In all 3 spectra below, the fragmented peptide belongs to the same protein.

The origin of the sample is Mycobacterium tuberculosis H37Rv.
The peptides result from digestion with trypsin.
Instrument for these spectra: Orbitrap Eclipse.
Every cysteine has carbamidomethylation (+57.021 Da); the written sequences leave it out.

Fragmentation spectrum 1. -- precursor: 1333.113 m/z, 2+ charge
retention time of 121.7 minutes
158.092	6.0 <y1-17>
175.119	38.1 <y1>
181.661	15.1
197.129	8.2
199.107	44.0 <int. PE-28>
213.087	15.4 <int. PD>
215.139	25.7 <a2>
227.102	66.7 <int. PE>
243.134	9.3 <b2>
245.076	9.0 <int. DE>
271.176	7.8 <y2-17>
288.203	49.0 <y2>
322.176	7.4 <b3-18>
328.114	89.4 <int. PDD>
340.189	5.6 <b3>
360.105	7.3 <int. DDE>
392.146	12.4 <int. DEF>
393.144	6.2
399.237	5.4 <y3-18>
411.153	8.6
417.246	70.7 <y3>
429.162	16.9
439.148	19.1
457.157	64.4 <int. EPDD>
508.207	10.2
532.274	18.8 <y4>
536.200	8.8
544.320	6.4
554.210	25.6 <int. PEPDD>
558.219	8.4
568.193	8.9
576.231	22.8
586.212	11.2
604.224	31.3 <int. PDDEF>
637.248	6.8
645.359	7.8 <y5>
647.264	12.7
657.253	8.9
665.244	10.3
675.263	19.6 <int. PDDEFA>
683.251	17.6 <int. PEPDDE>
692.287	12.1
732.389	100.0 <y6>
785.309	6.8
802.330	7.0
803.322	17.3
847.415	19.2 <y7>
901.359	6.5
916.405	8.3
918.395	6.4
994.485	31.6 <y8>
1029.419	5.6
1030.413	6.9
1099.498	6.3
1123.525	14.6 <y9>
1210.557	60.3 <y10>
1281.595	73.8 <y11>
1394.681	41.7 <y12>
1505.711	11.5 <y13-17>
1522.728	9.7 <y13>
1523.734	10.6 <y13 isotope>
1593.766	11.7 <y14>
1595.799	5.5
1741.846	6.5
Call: ELPEPDDEFAQLASEFDSIDELR
ID confidence: 99%

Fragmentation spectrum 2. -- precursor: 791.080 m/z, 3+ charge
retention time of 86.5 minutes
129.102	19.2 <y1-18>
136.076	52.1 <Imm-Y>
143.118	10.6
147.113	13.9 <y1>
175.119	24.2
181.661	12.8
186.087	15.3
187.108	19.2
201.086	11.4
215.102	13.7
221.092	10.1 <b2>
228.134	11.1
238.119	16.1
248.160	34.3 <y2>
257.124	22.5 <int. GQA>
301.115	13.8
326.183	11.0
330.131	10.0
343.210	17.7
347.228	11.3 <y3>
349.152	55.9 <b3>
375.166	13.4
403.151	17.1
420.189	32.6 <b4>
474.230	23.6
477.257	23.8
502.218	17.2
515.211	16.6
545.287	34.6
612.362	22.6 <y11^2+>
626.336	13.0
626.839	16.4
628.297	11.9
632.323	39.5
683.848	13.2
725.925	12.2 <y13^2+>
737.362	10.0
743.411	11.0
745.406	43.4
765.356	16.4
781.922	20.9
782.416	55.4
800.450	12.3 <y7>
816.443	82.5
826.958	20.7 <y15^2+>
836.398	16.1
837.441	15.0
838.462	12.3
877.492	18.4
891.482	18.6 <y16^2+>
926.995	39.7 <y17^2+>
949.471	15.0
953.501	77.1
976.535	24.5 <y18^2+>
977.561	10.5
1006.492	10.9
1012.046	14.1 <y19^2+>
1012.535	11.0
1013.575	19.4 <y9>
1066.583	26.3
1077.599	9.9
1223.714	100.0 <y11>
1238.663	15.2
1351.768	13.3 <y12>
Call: YGQAVAESDVQPLGRPNIEVTK
ID confidence: 99%
Probable second peptide in the scan: DVDGQLHALSPICR [z=2] - y1 175.119, b2 215.102, b3 330.131, b5 515.211, y4 545.287, b6 628.297, y5 632.323, y6 745.406, b7 765.356, y7 816.443, b9 949.471, y8 953.501, y9 1066.583

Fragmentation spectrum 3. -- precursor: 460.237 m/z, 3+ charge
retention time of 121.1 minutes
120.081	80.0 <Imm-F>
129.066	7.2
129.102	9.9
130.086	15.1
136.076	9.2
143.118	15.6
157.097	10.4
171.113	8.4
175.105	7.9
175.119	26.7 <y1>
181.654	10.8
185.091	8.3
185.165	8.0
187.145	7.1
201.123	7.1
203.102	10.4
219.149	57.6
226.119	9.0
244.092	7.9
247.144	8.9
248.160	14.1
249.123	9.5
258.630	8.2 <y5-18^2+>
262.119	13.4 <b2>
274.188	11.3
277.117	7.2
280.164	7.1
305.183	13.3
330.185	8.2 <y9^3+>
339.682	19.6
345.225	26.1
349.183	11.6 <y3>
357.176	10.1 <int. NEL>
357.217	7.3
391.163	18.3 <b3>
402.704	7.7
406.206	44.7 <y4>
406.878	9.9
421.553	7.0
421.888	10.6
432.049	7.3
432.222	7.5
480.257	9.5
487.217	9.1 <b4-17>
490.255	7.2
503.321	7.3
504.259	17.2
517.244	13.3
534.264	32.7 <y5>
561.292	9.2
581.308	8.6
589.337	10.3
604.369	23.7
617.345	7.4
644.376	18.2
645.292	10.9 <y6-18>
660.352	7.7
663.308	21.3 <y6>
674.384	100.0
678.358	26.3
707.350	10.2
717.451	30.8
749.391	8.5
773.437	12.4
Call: FNELLVEQGSSR
ID confidence: 99%

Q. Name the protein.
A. Trigger factor (tig, P9WG55).

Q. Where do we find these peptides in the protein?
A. YGQAVAESDVQPLGRPNIEVTK (76-97), ELPEPDDEFAQLASEFDSIDELR (241-263), FNELLVEQGSSR (325-336).

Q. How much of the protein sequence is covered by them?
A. Residues covered: 57; residues in the protein: 466; coverage: 12%.